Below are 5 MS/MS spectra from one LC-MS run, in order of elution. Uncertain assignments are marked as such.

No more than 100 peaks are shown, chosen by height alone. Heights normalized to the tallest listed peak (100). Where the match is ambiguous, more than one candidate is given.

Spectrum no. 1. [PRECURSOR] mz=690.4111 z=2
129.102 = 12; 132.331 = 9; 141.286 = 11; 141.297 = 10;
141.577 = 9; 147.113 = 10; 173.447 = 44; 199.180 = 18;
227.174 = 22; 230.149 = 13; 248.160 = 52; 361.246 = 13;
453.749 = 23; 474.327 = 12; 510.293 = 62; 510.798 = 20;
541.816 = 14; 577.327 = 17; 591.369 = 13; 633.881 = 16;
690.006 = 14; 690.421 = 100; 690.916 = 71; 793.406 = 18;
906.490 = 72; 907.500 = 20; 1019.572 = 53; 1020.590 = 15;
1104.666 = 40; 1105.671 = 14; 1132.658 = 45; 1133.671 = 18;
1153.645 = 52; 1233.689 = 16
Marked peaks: y(1)+ (147.113) | y(2)+ (248.160) | y(3)+ (361.246) | y(4)+ (474.327) | y(9)+ (1153.645) | y(9)++ (577.327) | b(2)+ (227.174) | b(5)+ (591.369) | b(7)+ (906.490) | b(7)++ (453.749) | b(8)+ (1019.572) | b(8)++ (510.293) | b(9)+ (1132.658) | y(1)-H2O+ (129.102) | y(2)-H2O+ (230.149) | a(2)+ (199.180) | a(9)+ (1104.666) | b(8)++ isotope (510.798) | b(7)+ isotope (907.500) | a(9)+ isotope (1105.671) | b(9)+ isotope (1133.671)
Possible identities:
#1 LLAHRPW[Dioxidation]LITK (85%)
Precursor mass error: -0.6 ppm
Bond coverage: 6 of 10
Stretches of unproven order: A3-R5, P6-W7

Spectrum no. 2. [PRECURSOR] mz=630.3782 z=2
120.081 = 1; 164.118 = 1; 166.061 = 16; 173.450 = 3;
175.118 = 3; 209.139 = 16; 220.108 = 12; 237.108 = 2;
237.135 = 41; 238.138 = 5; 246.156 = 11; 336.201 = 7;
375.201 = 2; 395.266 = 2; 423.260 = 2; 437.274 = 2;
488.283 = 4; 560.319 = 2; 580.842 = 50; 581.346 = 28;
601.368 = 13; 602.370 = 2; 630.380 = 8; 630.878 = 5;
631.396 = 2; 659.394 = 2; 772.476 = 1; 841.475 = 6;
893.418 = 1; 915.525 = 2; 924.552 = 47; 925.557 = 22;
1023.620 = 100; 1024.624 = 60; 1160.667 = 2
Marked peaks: y(1)+ (175.118) | y(2)+ (246.156) | y(3)+ (375.201) | y(4)+ (488.283) | y(5)+ (601.368) | y(8)+ (924.552) | y(9)+ (1023.620) | y(10)+ (1160.667) | y(10)++ (580.842) | b(2)+ (237.135) | b(3)+ (336.201) | b(6)+ (659.394) | b(7)+ (772.476) | a(2)+ (209.139) | a(6)+ (631.396) | precursor++ (630.380) | internal-VN[Ammonia-loss]LL (423.260) | internal-N[Ammonia-loss]LLL (437.274) | b(2)+ isotope (238.138) | y(10)++ isotope (581.346) | y(5)+ isotope (602.370) | precursor++ isotope (630.878) | y(8)+ isotope (925.557) | y(9)+ isotope (1024.624)
Possible identities:
#1 VHVN[Ammonia-loss]LLLIEAR (35%)
#2 VHVN[Ammonia-loss]LLLLEAR (35%)

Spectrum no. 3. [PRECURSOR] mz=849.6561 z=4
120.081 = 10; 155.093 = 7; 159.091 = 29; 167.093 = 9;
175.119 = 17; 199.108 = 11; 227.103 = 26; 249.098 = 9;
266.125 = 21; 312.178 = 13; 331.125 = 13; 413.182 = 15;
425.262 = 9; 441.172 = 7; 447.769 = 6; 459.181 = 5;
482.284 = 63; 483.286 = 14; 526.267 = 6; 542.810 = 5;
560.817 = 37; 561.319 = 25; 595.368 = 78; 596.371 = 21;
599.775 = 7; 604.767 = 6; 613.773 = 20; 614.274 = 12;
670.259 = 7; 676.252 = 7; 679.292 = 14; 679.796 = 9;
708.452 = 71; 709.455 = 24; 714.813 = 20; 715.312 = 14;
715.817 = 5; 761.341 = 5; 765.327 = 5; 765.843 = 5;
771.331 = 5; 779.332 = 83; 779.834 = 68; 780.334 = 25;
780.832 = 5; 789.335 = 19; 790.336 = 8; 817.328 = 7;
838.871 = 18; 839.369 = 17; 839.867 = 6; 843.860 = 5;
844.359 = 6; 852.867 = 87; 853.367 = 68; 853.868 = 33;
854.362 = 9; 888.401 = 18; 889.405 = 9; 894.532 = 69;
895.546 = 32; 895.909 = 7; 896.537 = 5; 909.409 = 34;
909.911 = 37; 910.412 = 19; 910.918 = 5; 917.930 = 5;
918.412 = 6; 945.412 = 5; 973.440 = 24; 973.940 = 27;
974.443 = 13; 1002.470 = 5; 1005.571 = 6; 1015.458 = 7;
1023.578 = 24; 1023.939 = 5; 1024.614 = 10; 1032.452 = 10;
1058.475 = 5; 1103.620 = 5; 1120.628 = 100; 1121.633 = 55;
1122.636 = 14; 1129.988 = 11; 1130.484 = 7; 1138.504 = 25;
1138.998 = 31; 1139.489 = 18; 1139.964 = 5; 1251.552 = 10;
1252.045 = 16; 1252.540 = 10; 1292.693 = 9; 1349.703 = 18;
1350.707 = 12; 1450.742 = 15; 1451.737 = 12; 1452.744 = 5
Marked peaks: y(1)+ (175.119) | y(2)+ (312.178) | y(3)+ (425.262) | y(4)+ (482.284) | y(5)+ (595.368) | y(6)+ (708.452) | y(7)+ (894.532) | y(7)++ (447.769) | y(8)+ (1023.578) | y(9)+ (1120.628) | y(9)++ (560.817) | y(12)+ (1349.703) | y(13)+ (1450.742) | b(2)+ (266.125) | b(5)+ (676.252) | b(6)+ (789.335) | b(7)+ (888.401) | b(9)+ (1032.452) | b(10)++ (613.773) | b(11)++ (679.292) | b(12)++ (714.813) | b(13)++ (779.332) | b(14)++ (852.867) | b(15)++ (909.409) | b(16)++ (973.440) | b(20)++ (1138.504) | b(22)++ (1251.552) | y(8)-H2O+ (1005.571) | b(2)-NH3+ (249.098) | b(6)-H2O+ (771.331) | b(10)-H2O++ (604.767) | b(14)-H2O++ (843.860) | b(17)-NH3++ (1015.458) | b(20)-NH3++ (1129.988) | a(6)+ (761.341) | internal-PE-CO (199.108) | internal-PE (227.103) | internal-TGGD (331.125) | internal-PEW (413.182) | internal-PEWL (526.267) | imm(F) (120.081) | imm(W) (159.091) | y(4)+ isotope (483.286) | y(9)++ isotope (561.319) | y(5)+ isotope (596.371) | b(10)++ isotope (614.274) | b(11)++ isotope (679.796) | y(6)+ isotope (709.455) | b(12)++ isotope (715.312) | b(12)++ 2nd isotope (715.817) | b(13)++ isotope (779.834) | b(13)++ 2nd isotope (780.334) | b(13)++ 3rd isotope (780.832) | b(6)+ isotope (790.336) | b(14)-H2O++ isotope (844.359) | b(14)++ isotope (853.367) | b(14)++ 2nd isotope (853.868) | b(7)+ isotope (889.405) | b(15)++ isotope (909.911) | b(15)++ 2nd isotope (910.412) | b(15)++ 3rd isotope (910.918) | b(16)++ isotope (973.940) | b(16)++ 2nd isotope (974.443) | y(9)+ isotope (1121.633) | y(9)+ 2nd isotope (1122.636) | b(20)-NH3++ isotope (1130.484) | b(20)++ isotope (1138.998) | b(22)++ isotope (1252.045) | b(22)++ 2nd isotope (1252.540) | y(12)+ isotope (1350.707) | y(13)+ isotope (1451.737) | y(13)+ 2nd isotope (1452.744)
Possible identities:
#1 HQC[Carbamidomethyl]SYLVGSH[Carbamidomethyl]MAEFLQTGGDPEWLLGLHR (90%)
Precursor mass error: -0.7 ppm
Bond coverage: 22 of 28
Protein's organism: Homo sapiens
Stretches of unproven order: H1-Q2, C3-Y5, G8-S9, G18-D20

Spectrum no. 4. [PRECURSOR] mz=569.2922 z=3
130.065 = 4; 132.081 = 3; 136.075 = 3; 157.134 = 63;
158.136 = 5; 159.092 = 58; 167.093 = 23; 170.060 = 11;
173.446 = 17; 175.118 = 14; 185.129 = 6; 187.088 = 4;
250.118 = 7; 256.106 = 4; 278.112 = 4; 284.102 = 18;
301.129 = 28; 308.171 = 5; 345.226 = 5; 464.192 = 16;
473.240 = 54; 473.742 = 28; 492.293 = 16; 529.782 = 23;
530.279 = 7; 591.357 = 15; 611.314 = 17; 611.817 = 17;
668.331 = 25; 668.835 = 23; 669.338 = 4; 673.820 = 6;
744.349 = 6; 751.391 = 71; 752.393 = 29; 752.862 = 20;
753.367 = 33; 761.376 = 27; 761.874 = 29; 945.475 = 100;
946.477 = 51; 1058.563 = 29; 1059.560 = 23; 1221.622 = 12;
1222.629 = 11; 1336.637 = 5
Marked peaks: y(1)+ (175.118) | y(3)+ (345.226) | y(4)+ (492.293) | y(5)+ (591.357) | y(6)+ (751.391) | y(7)+ (945.475) | y(7)++ (473.240) | y(8)+ (1058.563) | y(8)++ (529.782) | y(9)+ (1221.622) | y(9)++ (611.314) | y(10)++ (668.331) | y(11)++ (761.376) | b(2)+ (185.129) | y(11)-NH3++ (752.862) | a(2)+ (157.134) | internal-NY-CO (250.118) | internal-NY (278.112) | internal-WN (301.129) | internal-IH[Carbamidomethyl] (308.171) | internal-WNY (464.192) | imm(Y) (136.075) | imm(W) (159.092) | a(2)+ isotope (158.136) | y(7)++ isotope (473.742) | y(8)++ isotope (530.279) | y(9)++ isotope (611.817) | y(10)++ isotope (668.835) | y(10)++ 2nd isotope (669.338) | y(6)+ isotope (752.393) | y(11)-NH3++ isotope (753.367) | y(11)++ isotope (761.874) | y(7)+ isotope (946.477) | y(8)+ isotope (1059.560) | y(9)+ isotope (1222.629)
Possible identities:
#1 AIWNYIH[Carbamidomethyl]C[Carbamidomethyl]VFGIR (90%)
Precursor mass error: -0.6 ppm
Bond coverage: 10 of 12
Protein's organism: Homo sapiens
Stretches of unproven order: A1-I2, G11-I12

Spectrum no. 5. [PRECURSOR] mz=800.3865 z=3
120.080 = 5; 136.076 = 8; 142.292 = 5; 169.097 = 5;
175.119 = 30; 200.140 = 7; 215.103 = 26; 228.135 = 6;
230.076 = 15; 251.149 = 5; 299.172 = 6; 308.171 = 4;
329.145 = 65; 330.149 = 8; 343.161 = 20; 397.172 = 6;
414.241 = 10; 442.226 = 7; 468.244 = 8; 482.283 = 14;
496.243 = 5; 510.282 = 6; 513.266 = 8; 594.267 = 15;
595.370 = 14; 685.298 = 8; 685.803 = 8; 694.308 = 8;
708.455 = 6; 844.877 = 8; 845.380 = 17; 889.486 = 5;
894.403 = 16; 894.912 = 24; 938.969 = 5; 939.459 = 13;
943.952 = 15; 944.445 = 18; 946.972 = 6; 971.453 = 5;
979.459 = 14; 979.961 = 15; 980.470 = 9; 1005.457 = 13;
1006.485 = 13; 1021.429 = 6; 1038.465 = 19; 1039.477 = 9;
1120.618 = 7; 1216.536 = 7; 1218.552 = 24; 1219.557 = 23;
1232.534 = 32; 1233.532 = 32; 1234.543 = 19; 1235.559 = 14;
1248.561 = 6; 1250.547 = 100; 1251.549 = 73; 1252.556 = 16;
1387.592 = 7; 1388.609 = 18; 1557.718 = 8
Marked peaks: y(1)+ (175.119) | y(7)+ (1038.465) | y(9)+ (1250.547) | y(10)+ (1387.592) | y(10)++ (694.308) | y(12)+ (1557.718) | y(13)++ (844.877) | y(14)++ (894.403) | y(15)++ (943.952) | y(16)++ (979.459) | b(2)+ (215.103) | b(3)+ (329.145) | b(4)+ (442.226) | b(5)+ (513.266) | y(7)-NH3+ (1021.429) | y(9)-H2O+ (1232.534) | y(10)-H2O++ (685.298) | b(5)-NH3+ (496.243) | internal-NL-CO (200.140) | internal-NL (228.135) | internal-DN (230.076) | internal-LH (251.149) | internal-NLA (299.172) | internal-GLH (308.171) | internal-DNL (343.161) | imm(F) (120.080) | imm(Y) (136.076) | b(3)+ isotope (330.149) | y(10)-H2O++ isotope (685.803) | y(14)++ isotope (894.912) | y(15)++ isotope (944.445) | y(16)++ isotope (979.961) | y(16)++ 2nd isotope (980.470) | y(9)-H2O+ isotope (1233.532) | y(9)-H2O+ 2nd isotope (1234.543) | y(9)+ isotope (1251.549) | y(9)+ 2nd isotope (1252.556)
Possible identities:
#1 VDNLAVVMGLHPDYFTSFW[Dioxidation]R (80%)

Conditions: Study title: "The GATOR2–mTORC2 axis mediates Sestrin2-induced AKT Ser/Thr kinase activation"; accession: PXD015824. The sample material stems from Homo sapiens. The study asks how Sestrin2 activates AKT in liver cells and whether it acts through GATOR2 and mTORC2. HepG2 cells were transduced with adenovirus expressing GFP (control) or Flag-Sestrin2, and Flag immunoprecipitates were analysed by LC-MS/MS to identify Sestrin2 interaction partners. Sample conditions: strain: HepG2; material: cell lysate; extract: anti-Flag pull-down; time: 24 h after adenovirus. Protein cleavage by trypsin. MS instrument: Orbitrap Fusion | fragmentation: HCD.